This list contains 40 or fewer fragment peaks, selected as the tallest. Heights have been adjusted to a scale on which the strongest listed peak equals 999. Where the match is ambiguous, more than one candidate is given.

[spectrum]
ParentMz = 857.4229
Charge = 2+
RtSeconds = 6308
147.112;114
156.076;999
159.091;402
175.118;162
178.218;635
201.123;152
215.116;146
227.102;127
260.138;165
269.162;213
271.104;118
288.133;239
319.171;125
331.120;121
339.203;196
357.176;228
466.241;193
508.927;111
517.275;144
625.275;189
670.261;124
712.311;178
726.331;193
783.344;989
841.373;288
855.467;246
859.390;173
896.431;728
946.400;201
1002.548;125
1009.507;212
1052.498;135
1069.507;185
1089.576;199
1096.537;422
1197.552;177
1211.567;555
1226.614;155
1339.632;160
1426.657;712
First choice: EVQMHSFPLQFTLH
Confidence: 0.99
Mods: none | Backbone bonds with an ion: 9 of 13 | Species: Homo sapiens | Observed mass: 1712.831 Da | Specificity: one end was not made by the enzyme
Ion assignments:
y1	156.076
y2	269.162
y4	517.275
y7	855.467
y8	1002.548
y9	1089.576
y10	1226.614
b3	357.176
b5	625.275
b6	712.311
b7	859.390
b9	1069.507
b10	1197.552
b7-H2O	841.373
b9-NH3	1052.498
a2	201.123
internal PLQ	339.203

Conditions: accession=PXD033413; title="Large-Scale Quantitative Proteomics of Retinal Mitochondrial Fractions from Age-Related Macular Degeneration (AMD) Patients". Organism(s): Homo sapiens. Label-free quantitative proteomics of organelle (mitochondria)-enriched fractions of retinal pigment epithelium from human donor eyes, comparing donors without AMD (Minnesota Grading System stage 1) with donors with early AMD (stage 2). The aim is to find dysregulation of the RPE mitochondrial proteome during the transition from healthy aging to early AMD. The sample: material: retinal pigment epithelium, organelle-enriched fraction; clinical group: no AMD (Minnesota Grading System stage 1). Peptides were generated by digestion with trypsin. Note that the instrument was Orbitrap Fusion Lumos.